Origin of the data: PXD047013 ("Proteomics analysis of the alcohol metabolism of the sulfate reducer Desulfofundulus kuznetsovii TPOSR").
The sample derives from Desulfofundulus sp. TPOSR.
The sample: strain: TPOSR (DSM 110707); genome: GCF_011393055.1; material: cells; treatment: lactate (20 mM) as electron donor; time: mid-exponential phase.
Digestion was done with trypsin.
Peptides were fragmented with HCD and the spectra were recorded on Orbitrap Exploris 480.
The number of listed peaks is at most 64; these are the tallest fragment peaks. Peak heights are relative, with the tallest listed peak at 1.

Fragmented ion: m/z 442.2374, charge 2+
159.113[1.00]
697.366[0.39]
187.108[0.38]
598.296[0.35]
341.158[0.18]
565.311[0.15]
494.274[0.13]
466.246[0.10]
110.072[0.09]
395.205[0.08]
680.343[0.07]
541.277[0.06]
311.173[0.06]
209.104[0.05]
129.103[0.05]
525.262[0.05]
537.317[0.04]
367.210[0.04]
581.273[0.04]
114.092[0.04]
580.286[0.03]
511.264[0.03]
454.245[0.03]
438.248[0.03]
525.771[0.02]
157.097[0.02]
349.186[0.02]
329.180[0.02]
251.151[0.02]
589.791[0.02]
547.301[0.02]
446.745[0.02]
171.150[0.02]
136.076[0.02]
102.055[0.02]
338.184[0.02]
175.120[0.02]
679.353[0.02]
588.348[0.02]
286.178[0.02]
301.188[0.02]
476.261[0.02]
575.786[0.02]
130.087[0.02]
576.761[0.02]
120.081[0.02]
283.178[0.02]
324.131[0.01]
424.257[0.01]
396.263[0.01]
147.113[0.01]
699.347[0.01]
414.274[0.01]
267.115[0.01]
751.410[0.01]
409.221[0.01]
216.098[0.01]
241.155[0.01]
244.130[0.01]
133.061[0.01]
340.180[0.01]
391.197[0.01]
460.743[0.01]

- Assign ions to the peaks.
  - 133.061: y1 +N
- 341.158: y3 +HA
- 454.245: y4 +L
- 541.277: y5 +S
- 598.296: y6 +G
- 697.366: y7 +V
- 349.186: y7++
- 187.108: b2 +SV
- 286.178: b3 +V
- 751.410: b8
- 324.131: y3-NH3
- 580.286: y6-H2O
- 581.273: y6-NH3
- 679.353: y7-H2O
- 680.343: y7-NH3
- 340.180: y7-H2O++
- 159.113: a2
- 129.103: internal VG-CO
- 157.097: internal VG
- 209.104: internal HA
- 244.130: internal VGS
- 251.151: internal LH
- 338.184: internal SLH
- 395.205: internal GSLH
- 409.221: internal SLHA
- 110.072: imm(H)

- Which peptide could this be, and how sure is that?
  SVVGSLHAN (confident)

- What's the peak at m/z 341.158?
  mz=341.158; ion=y3; description=the last 3 residues (HAN), charge 1+

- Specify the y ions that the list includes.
  y1, y3, y4, y5, y6 and y7.

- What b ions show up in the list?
  b2, b3 and b8.

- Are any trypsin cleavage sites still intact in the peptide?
  None were missed.